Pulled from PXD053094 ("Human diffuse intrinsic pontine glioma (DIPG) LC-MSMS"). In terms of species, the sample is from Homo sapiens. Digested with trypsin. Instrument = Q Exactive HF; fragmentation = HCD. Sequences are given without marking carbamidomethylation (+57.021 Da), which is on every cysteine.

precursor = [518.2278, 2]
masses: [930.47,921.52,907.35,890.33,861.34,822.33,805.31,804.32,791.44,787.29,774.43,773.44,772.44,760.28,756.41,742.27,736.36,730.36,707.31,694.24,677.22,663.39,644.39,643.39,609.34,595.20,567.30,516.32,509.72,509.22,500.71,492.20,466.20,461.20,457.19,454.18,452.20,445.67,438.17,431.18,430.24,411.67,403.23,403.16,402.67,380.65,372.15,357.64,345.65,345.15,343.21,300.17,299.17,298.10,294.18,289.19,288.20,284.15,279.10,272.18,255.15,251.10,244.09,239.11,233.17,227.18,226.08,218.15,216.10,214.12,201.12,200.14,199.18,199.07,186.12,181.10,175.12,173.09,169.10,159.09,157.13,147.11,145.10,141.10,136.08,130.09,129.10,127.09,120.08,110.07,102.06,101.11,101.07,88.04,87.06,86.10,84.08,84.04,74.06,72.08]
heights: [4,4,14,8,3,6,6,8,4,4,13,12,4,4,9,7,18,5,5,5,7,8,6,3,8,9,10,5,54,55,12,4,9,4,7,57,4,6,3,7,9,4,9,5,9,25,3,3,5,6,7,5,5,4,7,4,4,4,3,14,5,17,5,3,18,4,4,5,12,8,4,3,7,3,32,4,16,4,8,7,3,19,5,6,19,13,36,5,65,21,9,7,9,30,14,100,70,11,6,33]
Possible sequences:
* NVDVEFFK, carrying a calcium ion in place of two protons (+37.947 Da) at an undetermined site 0.70
* something else 0.30
Measured neutral mass: 1034.441 Da
Fragment ions:
ion	m/z
imm. K-NH3	84.08
imm. F	120.08
precursor-H2O(2+)	509.22
precursor-NH3(2+)	509.72
y1-H2O	129.10
imm. V	72.08
a2	186.12
imm. D	88.04
y1	147.11
a1	87.06
y1-NH3	130.09
b5	595.20
y6-H2O(2+)	402.67
y6-H2O	804.32
b2	214.12
y2	294.18
imm. K	101.11
b6	742.27
y6	822.33
y6-NH3	805.31
y5-H2O(2+)	345.15
y6-NH3(2+)	403.16
y5	707.31
y5-NH3(2+)	345.65
y6(2+)	411.67
y7-H2O(2+)	452.20
y7(2+)	461.20